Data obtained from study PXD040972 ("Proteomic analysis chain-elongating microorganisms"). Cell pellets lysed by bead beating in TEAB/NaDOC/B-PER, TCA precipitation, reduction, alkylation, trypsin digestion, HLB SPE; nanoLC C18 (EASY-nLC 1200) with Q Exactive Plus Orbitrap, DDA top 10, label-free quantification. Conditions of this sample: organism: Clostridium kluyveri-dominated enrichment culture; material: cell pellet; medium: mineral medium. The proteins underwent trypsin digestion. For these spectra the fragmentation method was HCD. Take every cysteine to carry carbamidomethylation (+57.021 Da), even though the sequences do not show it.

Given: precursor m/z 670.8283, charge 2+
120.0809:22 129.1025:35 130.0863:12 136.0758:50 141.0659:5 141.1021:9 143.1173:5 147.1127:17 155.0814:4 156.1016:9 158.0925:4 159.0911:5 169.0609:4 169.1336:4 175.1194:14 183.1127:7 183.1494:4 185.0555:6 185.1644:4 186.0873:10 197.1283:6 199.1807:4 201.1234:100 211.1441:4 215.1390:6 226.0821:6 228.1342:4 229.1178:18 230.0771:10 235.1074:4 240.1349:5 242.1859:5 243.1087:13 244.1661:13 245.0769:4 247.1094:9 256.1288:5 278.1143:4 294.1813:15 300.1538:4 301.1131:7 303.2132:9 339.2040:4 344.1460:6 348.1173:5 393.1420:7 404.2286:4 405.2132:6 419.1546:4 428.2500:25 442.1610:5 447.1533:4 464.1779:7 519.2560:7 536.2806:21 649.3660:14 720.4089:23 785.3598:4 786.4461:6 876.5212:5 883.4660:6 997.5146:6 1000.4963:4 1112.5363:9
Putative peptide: DIDNYAINQFK, probability 0.99
Precursor error: +0.9 ppm; Backbone bonds with an ion: 8 of 10; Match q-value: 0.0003; Neutral mass: 1339.642 Da; Order not shown by the fragments: D1-I2, N8-Q9
Peak labels: a2 (201.1234); imm(Y) (136.0758); y1-H2O (129.1025); y6 (720.4089); imm(F) (120.0809); y4 (536.2806); b2 (229.1178); y1 (147.1127); y2 (294.1813); y5 (649.3660); internal NQ (243.1087); y1-NH3 (130.0863); internal DN (230.0771); y9 (1112.5363); y4-NH3 (519.2560); internal DNYA (464.1779); internal DNY (393.1420); y3-NH3 (405.2132); y8 (997.5146); y7 (883.4660); b3 (344.1460); y3-H2O (404.2286); internal NY (278.1143); internal YA (235.1074); internal IN (228.1342)